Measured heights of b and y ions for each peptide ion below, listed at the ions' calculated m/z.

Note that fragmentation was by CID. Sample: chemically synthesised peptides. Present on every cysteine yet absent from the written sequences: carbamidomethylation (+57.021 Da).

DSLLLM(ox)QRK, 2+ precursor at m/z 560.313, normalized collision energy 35
<pre>
203.066 / 2 = b2
289.658 / 1 = y4(2+)
303.214 / 4 = y2
316.150 / 26 = b3
346.200 / 3 = y5(2+)
402.742 / 19 = y6(2+)
429.234 / 21 = b4
431.272 / 14 = y3
459.284 / 26 = y7(2+)
487.260 / 3 = b8(2+)
502.800 / 100 = y8(2+)
542.318 / 20 = b5
578.308 / 30 = y4
689.354 / 3 = b6
691.392 / 60 = y5
804.476 / 26 = y6
917.560 / 3 = y7
973.514 / 9 = b8
</pre>

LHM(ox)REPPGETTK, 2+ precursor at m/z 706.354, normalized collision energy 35
<pre>
248.160 / 7 = y2
251.150 / 15 = b2
316.666 / 2 = y6(2+)
349.208 / 17 = y3
398.186 / 3 = b3
467.732 / 3 = b8(2+)
478.251 / 4 = y4
507.764 / 1 = y9(2+)
532.253 / 6 = b9(2+)
535.272 / 2 = y5
554.287 / 7 = b4
581.282 / 12 = y10(2+)
582.777 / 20 = b10(2+)
632.325 / 17 = y6
633.301 / 28 = b11(2+)
649.812 / 25 = y11(2+)
683.329 / 100 = b5
729.378 / 93 = y7
780.382 / 5 = b6
858.420 / 7 = y8
934.456 / 5 = b8
1014.521 / 9 = y9
1063.499 / 23 = b9
1161.557 / 16 = y10
1164.547 / 7 = b10
1265.594 / 2 = b11
</pre>

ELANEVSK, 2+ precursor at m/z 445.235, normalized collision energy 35
<pre>
147.113 / 8 = y1
234.145 / 18 = y2
243.134 / 4 = b2
288.653 / 1 = y5(2+)
314.171 / 2 = b3
324.172 / 7 = y6(2+)
333.213 / 9 = y3
380.714 / 5 = y7(2+)
428.214 / 100 = b4
462.256 / 17 = y4
557.257 / 1 = b5
576.299 / 13 = y5
647.336 / 16 = y6
656.325 / 3 = b6
743.357 / 2 = b7
</pre>

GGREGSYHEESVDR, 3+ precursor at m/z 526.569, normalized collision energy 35
<pre>
175.119 / 14 = y1
271.151 / 2 = b3
272.627 / 1 = b6(2+)
290.146 / 6 = y2
389.214 / 8 = y3
400.194 / 16 = b4
422.688 / 75 = b8(2+)
436.199 / 49 = y7(2+)
457.215 / 1 = b5
476.246 / 38 = y4
487.210 / 100 = b9(2+)
517.731 / 24 = y8(2+)
544.247 / 7 = b6
551.731 / 27 = b10(2+)
561.247 / 4 = y9(2+)
589.757 / 12 = y10(2+)
595.247 / 15 = b11(2+)
605.289 / 56 = y5
644.781 / 7 = b12(2+)
654.279 / 5 = y11(2+)
702.295 / 75 = b13(2+)
707.311 / 44 = b7
732.329 / 1 = y12(2+)
734.332 / 82 = y6
844.370 / 9 = b8
871.390 / 4 = y7
973.412 / 2 = b9
</pre>

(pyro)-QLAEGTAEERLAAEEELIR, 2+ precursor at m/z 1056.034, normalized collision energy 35
<pre>
401.287 / 15 = y3
425.203 / 3 = b4
482.225 / 2 = b5
530.330 / 21 = y4
534.751 / 2 = b10(2+)
583.272 / 3 = b6
591.293 / 2 = b11(2+)
600.341 / 27 = y10(2+)
626.812 / 3 = b12(2+)
654.309 / 2 = b7
659.372 / 28 = y5
664.862 / 64 = y11(2+)
729.383 / 2 = y12(2+)
764.902 / 5 = y13(2+)
788.415 / 10 = y6
815.426 / 2 = y14(2+)
843.936 / 100 = y15(2+)
859.452 / 25 = y7
908.458 / 2 = y16(2+)
912.395 / 10 = b9
930.489 / 40 = y8
943.976 / 4 = y17(2+)
1000.518 / 3 = y18(2+)
1043.573 / 31 = y9
1068.496 / 10 = b10
1181.580 / 12 = b11
1252.617 / 21 = b12
1323.654 / 10 = b13
1452.697 / 43 = b14
1457.759 / 1 = y12
1581.739 / 31 = b15
1686.866 / 2 = y15
1710.782 / 31 = b16
1823.866 / 15 = b17
1936.950 / 23 = b18
</pre>

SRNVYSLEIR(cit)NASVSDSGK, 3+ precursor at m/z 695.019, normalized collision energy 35
<pre>
204.134 / 1 = y2
291.166 / 10 = y3
358.183 / 3 = b3
375.685 / 1 = y8(2+)
406.193 / 21 = y4
410.719 / 3 = b7(2+)
432.707 / 2 = y9(2+)
457.252 / 8 = b4
475.241 / 24 = b8(2+)
493.225 / 76 = y5
511.249 / 13 = y10(2+)
531.783 / 32 = b9(2+)
567.791 / 35 = y11(2+)
592.294 / 35 = y6
610.325 / 30 = b10(2+)
620.315 / 13 = b5
632.312 / 9 = y12(2+)
667.347 / 31 = b11(2+)
679.326 / 100 = y7
688.854 / 2 = y13(2+)
702.865 / 12 = b12(2+)
707.347 / 7 = b6
732.370 / 10 = y14(2+)
746.381 / 22 = b13(2+)
750.363 / 35 = y8
795.915 / 29 = b14(2+)
813.902 / 7 = y15(2+)
820.431 / 17 = b7
839.431 / 25 = b15(2+)
863.436 / 3 = y16(2+)
864.406 / 80 = y9
896.945 / 8 = b16(2+)
920.458 / 1 = y17(2+)
940.461 / 16 = b17(2+)
949.474 / 57 = b8
968.972 / 9 = b18(2+)
1021.491 / 24 = y10
1062.558 / 19 = b9
1134.575 / 6 = y11
1219.643 / 3 = b10
1263.618 / 2 = y12
</pre>